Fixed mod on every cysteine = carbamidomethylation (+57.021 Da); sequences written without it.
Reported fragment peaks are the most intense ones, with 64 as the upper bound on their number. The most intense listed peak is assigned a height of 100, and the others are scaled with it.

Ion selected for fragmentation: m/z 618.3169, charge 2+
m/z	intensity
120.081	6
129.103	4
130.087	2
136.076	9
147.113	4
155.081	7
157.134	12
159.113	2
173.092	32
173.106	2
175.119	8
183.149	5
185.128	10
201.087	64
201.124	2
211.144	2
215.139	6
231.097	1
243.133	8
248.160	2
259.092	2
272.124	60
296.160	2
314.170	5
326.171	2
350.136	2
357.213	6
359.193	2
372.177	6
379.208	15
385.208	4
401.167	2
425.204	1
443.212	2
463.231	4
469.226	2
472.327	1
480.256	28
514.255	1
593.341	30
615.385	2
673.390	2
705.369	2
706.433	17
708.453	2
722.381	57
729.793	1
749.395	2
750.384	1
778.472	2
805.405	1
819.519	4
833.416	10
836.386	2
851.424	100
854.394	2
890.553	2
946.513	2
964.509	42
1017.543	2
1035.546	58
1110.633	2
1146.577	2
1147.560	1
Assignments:
immonium F	120.081
int. AL-CO	157.134
a2	173.092
y1	175.119
int. AL	185.128
b2	201.087
int. LT	215.139
int. EE-CO	231.097
int. LE	243.133
int. EE	259.092
b3	272.124
int. Q[+0.9840]AL	314.170
a4	357.213
int. LEE	372.177
y3	379.208
b4	385.208
int. Q[+0.9840]ALE	443.212
y4-NH3	463.231
y4	480.256
b5	514.255
y5	593.341
y6	722.381
y7-H2O	833.416
y7	851.424
y8	964.509
y9-H2O	1017.543
y9	1035.546
y10-H2O	1146.577
y10-NH3	1147.560
Rank 1: AQ[+0.9840]ALEELTGFR, firm, 99%
Chemical formula: C54H86N14O19
Monoisotopic mass: 1234.6194 Da
Bond coverage: 8 of 10
Measured neutral mass: 1234.619 Da
Order taken from the database: A1-Q2, G9-F10

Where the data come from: Organism of origin: Homo sapiens. Experimental condition: run type: fraction series; strain: HEK293; material: cells; fraction: 09. Protein cleavage by trypsin. Fragmentation = HCD.